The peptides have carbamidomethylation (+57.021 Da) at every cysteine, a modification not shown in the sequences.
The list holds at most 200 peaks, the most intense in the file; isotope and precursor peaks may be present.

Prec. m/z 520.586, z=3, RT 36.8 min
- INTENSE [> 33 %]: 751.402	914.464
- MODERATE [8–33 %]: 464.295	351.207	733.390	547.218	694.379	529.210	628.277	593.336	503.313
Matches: {"CLADSVYGTELGFK": "99%"}
Theoretical neutral mass: 1558.7337 Da
Precursor neutral mass: 1558.736 Da
Peaks accounted for: y7 751.402, y8 914.464, y4 464.295, y3 351.207, y7-18 733.390, b5 547.218, y6 694.379, b5-18 529.210, b6-18 628.277, y5 593.336

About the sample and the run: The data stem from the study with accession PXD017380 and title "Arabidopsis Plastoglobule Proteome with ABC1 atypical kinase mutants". The sample comes from Arabidopsis thaliana. Conditions of this sample: strain: Col-0; time: 2.5 weeks growth; medium: soil, 16 hour photoperiod. enzyme=trypsin. Note that the instrument was Q Exactive.